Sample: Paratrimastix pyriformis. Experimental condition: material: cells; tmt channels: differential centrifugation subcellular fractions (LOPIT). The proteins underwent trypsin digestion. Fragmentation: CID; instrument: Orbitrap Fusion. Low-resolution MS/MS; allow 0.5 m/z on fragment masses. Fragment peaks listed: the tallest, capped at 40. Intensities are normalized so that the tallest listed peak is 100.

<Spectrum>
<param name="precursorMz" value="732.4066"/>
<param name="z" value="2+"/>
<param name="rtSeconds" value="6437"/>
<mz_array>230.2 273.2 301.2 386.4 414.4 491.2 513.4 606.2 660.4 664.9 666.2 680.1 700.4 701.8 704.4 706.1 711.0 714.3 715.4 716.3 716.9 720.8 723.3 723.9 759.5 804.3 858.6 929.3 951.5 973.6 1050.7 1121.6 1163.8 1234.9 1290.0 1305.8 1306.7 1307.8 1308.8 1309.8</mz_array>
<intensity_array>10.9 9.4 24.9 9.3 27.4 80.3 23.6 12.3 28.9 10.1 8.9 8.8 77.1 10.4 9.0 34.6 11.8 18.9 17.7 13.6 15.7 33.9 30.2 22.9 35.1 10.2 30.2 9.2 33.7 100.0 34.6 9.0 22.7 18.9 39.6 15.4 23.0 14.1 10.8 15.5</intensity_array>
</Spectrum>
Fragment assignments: 491.2 [y4]; 606.2 [y5 +D]; 804.3 [y7 +VV]; 951.5 [y8 +F]; 1050.7 [y9 +V]; 1163.8 [y10 +I]; 301.2 [b1 +(tmt)-A]; 414.4 [b2 +I]; 513.4 [b3 +V]; 660.4 [b4 +F]; 759.5 [b5 +V]; 858.6 [b6 +V]; 973.6 [b7 +D]; 1290.0 [b10 +SND]; 386.4 [a2]; 273.2 [a1 or y2-NH3]; 723.3 [precursor-H2O++]
Call: (tmt)-AIVFVVDSNDR
Match probability: 99%
Mods: a TMT 6/10/11-plex tag on the N-terminus
Chemical formula: C62[13C]4H107N16[15N]O20
Calculated mass: 1462.7983 Da
Error: +0.2 ppm
Intensity explained: 57%
Cleavage: one end was not made by the enzyme
Stretches of unproven order: S8-D10